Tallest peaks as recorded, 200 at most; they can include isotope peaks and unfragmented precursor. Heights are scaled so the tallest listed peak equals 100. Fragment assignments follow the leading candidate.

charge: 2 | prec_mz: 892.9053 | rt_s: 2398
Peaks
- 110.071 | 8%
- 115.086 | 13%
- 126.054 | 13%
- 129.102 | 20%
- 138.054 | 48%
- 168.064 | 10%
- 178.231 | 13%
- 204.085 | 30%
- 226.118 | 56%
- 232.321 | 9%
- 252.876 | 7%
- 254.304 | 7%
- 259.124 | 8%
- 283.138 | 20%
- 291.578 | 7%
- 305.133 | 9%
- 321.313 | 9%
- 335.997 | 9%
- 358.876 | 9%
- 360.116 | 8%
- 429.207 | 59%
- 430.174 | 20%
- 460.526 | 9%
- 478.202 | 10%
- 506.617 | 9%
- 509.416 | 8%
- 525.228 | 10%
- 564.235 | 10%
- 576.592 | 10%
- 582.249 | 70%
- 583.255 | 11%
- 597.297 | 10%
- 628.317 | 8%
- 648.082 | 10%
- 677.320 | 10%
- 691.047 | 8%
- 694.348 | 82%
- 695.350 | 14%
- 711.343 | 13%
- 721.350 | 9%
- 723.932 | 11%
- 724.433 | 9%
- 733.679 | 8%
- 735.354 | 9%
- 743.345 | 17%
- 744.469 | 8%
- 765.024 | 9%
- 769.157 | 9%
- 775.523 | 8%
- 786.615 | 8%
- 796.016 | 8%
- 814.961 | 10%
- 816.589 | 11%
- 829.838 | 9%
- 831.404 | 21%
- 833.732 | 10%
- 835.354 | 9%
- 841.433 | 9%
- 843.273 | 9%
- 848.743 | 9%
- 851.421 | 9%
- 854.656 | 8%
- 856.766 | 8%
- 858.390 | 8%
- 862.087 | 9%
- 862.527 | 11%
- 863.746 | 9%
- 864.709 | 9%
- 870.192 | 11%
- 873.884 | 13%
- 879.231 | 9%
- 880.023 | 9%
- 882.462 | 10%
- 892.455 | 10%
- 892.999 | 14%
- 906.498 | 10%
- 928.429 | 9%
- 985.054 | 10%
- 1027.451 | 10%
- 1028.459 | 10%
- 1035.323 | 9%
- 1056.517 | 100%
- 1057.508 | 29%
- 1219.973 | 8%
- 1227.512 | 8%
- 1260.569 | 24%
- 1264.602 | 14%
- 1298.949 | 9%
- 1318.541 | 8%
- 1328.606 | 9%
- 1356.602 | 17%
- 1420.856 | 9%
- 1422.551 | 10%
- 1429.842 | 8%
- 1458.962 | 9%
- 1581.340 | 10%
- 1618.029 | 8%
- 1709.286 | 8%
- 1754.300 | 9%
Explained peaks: 1056.517 is y(10), 694.348 is y(7), 582.249 is b(6), 429.207 is y(4), 1260.569 is y(12), 831.404 is y(8), 430.174 is internal-PQGM(ox), 283.138 is internal-PQG, 1356.602 is b(13), 743.345 is y(14)^2, 695.350 is y(7) isotope, 711.343 is y(14)-CH4SO^2, 583.255 is b(6) isotope, 1027.451 is b(10)-CH4SO, 597.297 is y(6), 564.235 is b(6)-H2O, 1028.459 is b(10)-CH4SO isotope, 677.320 is y(7)-NH3, 525.228 is b(5), 1328.606 is a(13), 628.317 is internal-PQHPPA, 110.071 is imm. H
Assignment: (pyro)-QTSPQGM(ox)PQHPPAPQGQ
Chance of being right: 99%
PTMs: cyclisation to pyroglutamate on the N-terminus and oxidation on M7
Precursor mass error: +0.7 ppm
Matched intensity: 39%
Backbone bonds with an ion: 8 of 16
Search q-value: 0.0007
From protein: Far upstream element-binding protein 1 (FUBP1, Q96AE4)
Residues: 628-644
Species: Homo sapiens
Observed mass: 1783.796 Da

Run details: The analysed material came from Homo sapiens. Experimental condition: material: tumor tissue; clinical group: clear cell renal cell carcinoma; extract: HLA class II peptides (Tü39 and L243 immunoprecipitation). Enzyme: none (no digestion step). Tandem mass spectra were obtained on LTQ Orbitrap by means of HCD fragmentation.